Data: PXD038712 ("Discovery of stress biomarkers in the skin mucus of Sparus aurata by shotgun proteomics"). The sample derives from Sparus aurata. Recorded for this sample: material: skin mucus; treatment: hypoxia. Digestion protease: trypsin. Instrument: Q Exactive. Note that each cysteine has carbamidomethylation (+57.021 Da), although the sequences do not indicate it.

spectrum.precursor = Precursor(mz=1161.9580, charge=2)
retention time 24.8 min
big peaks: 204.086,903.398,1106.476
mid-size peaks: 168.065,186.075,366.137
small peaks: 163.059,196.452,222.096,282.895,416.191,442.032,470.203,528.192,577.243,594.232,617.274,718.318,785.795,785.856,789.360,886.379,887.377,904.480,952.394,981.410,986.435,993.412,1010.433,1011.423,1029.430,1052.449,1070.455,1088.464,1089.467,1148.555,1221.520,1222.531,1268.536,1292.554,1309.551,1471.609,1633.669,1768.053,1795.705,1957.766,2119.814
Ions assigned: [(470.203, "y3 +CYK"), (617.274, "y4 +F"), (718.318, "y5 +T"), (789.360, "y6 +A"), (594.232, "b5"), (416.191, "b4-H2O"), (168.065, "oxonium HexNAc-2H2O"), (186.075, "oxonium HexNAc-H2O"), (204.086, "oxonium HexNAc"), (366.137, "oxonium HexHexNAc"), (528.192, "oxonium Hex2HexNAc"), (903.398, "Y0"), (1106.476, "Y1"), (1309.551, "Y2"), (1471.609, "Y3"), (1633.669, "Y4"), (1795.705, "Y5")]
Suggested sequence: N[+1419.5022]ATFCYK - 90%
Residues the ladder does not order: Y6-K7